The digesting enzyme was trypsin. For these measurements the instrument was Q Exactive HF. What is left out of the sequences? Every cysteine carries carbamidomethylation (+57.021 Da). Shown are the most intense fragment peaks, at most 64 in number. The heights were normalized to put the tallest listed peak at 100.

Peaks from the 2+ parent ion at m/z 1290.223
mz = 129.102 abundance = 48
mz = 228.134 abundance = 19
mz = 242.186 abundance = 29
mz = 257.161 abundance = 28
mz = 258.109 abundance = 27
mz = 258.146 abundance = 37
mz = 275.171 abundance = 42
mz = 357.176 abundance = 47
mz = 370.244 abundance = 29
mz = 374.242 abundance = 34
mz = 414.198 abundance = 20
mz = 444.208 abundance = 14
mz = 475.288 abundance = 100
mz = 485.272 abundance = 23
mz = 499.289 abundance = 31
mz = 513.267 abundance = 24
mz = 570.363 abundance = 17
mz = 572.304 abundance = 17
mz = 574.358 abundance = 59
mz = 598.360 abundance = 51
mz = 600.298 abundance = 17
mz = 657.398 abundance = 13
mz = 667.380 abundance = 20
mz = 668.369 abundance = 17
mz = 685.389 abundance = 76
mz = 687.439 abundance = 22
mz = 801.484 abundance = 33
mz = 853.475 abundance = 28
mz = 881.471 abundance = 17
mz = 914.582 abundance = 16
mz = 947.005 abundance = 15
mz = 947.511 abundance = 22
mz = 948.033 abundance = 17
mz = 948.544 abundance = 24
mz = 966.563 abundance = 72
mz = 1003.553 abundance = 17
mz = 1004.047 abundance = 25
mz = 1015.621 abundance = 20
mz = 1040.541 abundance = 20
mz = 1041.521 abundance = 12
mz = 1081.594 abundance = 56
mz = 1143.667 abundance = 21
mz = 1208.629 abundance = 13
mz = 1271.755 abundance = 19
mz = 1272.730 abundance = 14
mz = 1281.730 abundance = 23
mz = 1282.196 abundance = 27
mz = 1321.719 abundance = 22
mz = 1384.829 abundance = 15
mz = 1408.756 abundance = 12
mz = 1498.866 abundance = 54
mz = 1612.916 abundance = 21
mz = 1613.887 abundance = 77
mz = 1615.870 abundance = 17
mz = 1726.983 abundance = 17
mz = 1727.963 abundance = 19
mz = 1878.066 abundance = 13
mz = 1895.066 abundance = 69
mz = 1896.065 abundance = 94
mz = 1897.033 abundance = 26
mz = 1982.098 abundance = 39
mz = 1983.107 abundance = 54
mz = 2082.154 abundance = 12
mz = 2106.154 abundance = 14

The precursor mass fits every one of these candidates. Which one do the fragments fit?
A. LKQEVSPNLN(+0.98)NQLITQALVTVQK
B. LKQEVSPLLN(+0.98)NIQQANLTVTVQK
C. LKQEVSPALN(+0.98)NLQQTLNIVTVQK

Option C. The number of matched b and y ions is 15 for A, 13 for B and 27 for C.

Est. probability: 99%
Matched peaks:
  129.10 y1-H2O
  228.13 NL internal
  242.19 b2
  257.16 y2-H2O
  258.11 QE internal
  258.15 y2-NH3
  275.17 y2
  357.18 QEV internal
  370.24 b3
  374.24 y3
  414.20 ALN(+0.98)N internal
  444.21 QEVS internal
  475.29 y4
  485.27 KQEV internal
  499.29 b4
  570.36 a5
  574.36 y5
  598.36 b5
  657.40 a6
  667.38 b6-H2O
  668.37 b6-NH3
  685.39 b6
  687.44 y6
  801.48 y7
  853.48 b8
  881.47 b16-NH3^2
  914.58 y8
  947.01 b17^2
  947.51 b17^2+i
  948.03 y17^2
  948.54 b9-H2O
  966.56 b9
  1003.55 b18^2
  1004.05 b18^2+i
  1015.62 y9
  1081.59 b10
  1143.67 y10
  1271.76 y11
  1281.73 precursor-NH3^2
  1384.83 y12
  1498.87 y13
  1613.89 y14
  1726.98 y15
  1878.07 y17-NH3
  1895.07 y17
  1896.07 y17+i
  1982.10 y18
  1983.11 y18+i